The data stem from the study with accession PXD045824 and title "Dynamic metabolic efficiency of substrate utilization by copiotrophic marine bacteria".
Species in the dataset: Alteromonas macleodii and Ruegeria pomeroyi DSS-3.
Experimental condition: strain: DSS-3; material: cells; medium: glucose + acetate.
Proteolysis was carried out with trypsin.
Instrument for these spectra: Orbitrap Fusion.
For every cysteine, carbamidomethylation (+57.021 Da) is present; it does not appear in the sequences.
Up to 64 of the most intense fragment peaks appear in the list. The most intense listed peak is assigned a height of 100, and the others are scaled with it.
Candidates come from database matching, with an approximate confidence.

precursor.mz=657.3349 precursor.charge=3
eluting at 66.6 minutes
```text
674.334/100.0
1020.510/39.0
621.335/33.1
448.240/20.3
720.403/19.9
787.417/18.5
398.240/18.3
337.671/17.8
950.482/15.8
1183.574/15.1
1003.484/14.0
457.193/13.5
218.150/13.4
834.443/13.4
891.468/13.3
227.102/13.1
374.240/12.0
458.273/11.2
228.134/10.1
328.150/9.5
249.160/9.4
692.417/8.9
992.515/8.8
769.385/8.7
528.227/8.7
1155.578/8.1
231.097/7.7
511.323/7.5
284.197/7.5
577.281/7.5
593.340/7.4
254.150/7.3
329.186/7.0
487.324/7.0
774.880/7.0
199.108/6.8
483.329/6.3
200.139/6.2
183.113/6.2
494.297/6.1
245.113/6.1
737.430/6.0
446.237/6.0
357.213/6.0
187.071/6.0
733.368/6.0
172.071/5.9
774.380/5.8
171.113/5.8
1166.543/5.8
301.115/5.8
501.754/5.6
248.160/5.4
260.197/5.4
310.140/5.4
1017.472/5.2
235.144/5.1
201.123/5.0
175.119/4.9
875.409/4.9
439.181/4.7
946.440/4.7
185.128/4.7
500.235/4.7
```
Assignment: TRTVYVNGEYLPETEAK (prob. 0.99)
Elemental formula: C87H136N22O30 | Theoretical neutral mass: 1968.9793 Da | Precursor error: +1.8 ppm | Bond coverage: 11 of 16 | Source protein: Probable branched-chain-amino-acid aminotransferase (SPO3604, Q5LMF9)
Peak annotations:
172.07 → int NG
187.07 → int GE
199.11 → int PE-CO
200.14 → y2-H2O
201.12 → y2-NH3
218.15 → y2
227.10 → int PE
231.10 → int ET
301.12 → int NGE
310.14 → int PET-H2O
328.15 → int PET
337.67 → y6++
446.24 → b8++
448.24 → y4
457.19 → int PETE
458.27 → b4
501.75 → b9-H2O++
528.23 → int PETEA
577.28 → y5
593.34 → a5
621.34 → b5
674.33 → y6
720.40 → b6
787.42 → y7
834.44 → b7
891.47 → b8
950.48 → y8
992.52 → a9
1003.48 → b9-NH3
1020.51 → b9
1155.58 → a10
1166.54 → b10-NH3
1183.57 → b10